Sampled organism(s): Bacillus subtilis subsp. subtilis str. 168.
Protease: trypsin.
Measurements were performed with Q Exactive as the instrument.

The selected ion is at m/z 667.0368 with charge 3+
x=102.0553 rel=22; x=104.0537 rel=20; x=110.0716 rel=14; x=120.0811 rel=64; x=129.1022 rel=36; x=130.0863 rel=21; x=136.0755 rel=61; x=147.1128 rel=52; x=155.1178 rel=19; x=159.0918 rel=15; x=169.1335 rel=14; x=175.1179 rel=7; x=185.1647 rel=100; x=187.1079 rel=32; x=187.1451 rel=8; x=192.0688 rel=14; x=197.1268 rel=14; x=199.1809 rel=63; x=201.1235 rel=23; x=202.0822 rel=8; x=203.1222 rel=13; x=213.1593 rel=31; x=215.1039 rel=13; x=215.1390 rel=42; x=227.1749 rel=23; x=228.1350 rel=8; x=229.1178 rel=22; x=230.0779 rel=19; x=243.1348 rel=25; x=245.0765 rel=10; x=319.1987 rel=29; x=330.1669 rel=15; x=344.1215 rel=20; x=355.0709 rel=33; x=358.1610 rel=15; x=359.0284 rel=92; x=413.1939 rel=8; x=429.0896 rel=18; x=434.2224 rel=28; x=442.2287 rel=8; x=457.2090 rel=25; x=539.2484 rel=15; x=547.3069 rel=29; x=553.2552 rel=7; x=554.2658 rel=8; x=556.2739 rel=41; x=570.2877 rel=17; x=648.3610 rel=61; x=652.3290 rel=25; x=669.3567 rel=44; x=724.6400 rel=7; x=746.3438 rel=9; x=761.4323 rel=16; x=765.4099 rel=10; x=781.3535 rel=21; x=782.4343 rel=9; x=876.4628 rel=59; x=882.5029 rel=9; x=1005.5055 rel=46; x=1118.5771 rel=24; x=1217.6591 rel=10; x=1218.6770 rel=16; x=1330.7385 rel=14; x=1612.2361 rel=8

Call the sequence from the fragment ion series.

Taking the precursor at m/z 667.0368 with its charge of 3+, we get a neutral mass of 1998.089 Da.

y series read C-terminus first; origin at water plus a proton (19.018):
y1 147.1128: +128.0950 = K
y3 319.1987: +172.0859 = perhaps A + T (order unknown)
y4 434.2224: +115.0237 = D
y5 547.3069: +113.0845 = L/I
y6 648.3610: +101.0541 = T
y7 761.4323: +113.0713 = L/I
y8 876.4628: +115.0305 = D
y9 1005.5055: +129.0427 = E
y10 1118.5771: +113.0716 = L/I
y11 1217.6591: +99.0820 = V
y12 1330.7385: +113.0794 = L/I
Between the last y ion and the whole peptide (MH+): 668.36 = residues left unassigned

The b-ion series, read from the N-terminus, with a start of 1.007 (one proton):
b2 213.1593: +212.1520 = perhaps L/I + V (order unknown)
b4 442.2287: +229.0694 = perhaps D + N (order unknown)
b5 556.2739: +114.0452 = N
b6 669.3567: +113.0828 = L/I
b7 782.4343: +113.0776 = L/I

Partial sequence: [212.1520][229.0694]NLLVLEDLTLD[172.0859]K. Any L could be I.

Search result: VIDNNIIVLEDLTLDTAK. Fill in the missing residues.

- VI: calculated 212.152, observed 212.1520
- DN: calculated 229.070, observed 229.0694
- TA: calculated 172.085, observed 172.0859
The peptide's calculated mass is 1998.088 Da.

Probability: 99%
Peak assignments: a2 = 185.1647, II-28 internal = 199.1809, y6 = 648.3610, y8 = 876.4628, y1 = 147.1128, y9 = 1005.5055, b6 = 669.3567, LT internal = 215.1390, b5 = 556.2739, y1-18 = 129.1022, b2 = 213.1593, y3 = 319.1987, y5 = 547.3069, y4 = 434.2224, LE internal = 243.1348, b6-17 = 652.3290, y10 = 1118.5771, y2-17 = 201.1235, II internal = 227.1749, ID internal = 229.1178, immonium E = 102.0553, y1-17 = 130.0863, DNN internal = 344.1215, DN internal = 230.0779, y7 = 761.4323, DLT internal = 330.1669, b5-17 = 539.2484, LED internal = 358.1610, LT-18 internal = 197.1268, y12 = 1330.7385, b7-17 = 765.4099, y11 = 1217.6591, ED internal = 245.0765, b7 = 782.4343, LT-28 internal = 187.1451, DN-28 internal = 202.0822, b4 = 442.2287, NI internal = 228.1350